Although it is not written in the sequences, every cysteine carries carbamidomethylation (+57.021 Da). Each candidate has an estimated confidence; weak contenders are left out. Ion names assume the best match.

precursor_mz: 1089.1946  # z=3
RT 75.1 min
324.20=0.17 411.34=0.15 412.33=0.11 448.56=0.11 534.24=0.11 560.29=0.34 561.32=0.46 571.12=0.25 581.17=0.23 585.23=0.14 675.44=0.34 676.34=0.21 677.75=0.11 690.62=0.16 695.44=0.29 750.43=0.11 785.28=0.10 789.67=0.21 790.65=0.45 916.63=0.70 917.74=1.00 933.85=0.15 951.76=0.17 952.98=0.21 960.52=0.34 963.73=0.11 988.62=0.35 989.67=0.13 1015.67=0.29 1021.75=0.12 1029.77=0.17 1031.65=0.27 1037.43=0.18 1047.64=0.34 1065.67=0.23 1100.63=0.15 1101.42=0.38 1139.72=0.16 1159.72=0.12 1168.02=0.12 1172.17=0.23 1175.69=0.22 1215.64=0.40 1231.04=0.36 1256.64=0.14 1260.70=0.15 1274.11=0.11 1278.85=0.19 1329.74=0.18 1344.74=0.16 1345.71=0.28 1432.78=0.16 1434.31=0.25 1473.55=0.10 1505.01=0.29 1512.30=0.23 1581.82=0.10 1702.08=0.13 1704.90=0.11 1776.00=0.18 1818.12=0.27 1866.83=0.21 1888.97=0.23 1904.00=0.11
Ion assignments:
560.29 y5
675.44 y6 +D
916.63 y8 +QI
1029.77 y9 +L
1215.64 y10 +W
1344.74 y11 +E
1704.90 y15
960.52 y17²⁺ +QS
1139.72 y20²⁺ +WTA
988.62 b9
951.76 y17-H2O²⁺
1329.74 b12-NH3
1904.00 b18-H2O
1473.55 b27-H2O²⁺
917.74 b8 or b17²⁺
1231.04 b22-H2O²⁺ or b22-NH3²⁺
989.67 b9 13C
Potential peptides:
1. LDNQGKFNAWTAQSN[Deamidated]SASEWLQIDLGSQR, 0.55
2. LDNQGKFNAWTAQ[Deamidated]SNSASEWLQIDLGSQR, 0.05
3. none of these, 0.40
The fragments leave the site open.

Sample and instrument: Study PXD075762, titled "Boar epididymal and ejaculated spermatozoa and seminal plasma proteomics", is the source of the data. The sample was obtained from Sus scrofa domesticus. The sample: strain: Pietrain; material: epididymal spermatozoa; health: mature fertile; fraction: gel band 20; extract: SDS extraction, SDS-PAGE in-gel tryptic digest. The protease used was trypsin. Tandem mass spectra were obtained on LTQ Orbitrap Velos by means of CID fragmentation. Fragment masses are of low resolution, good to about 0.5 m/z.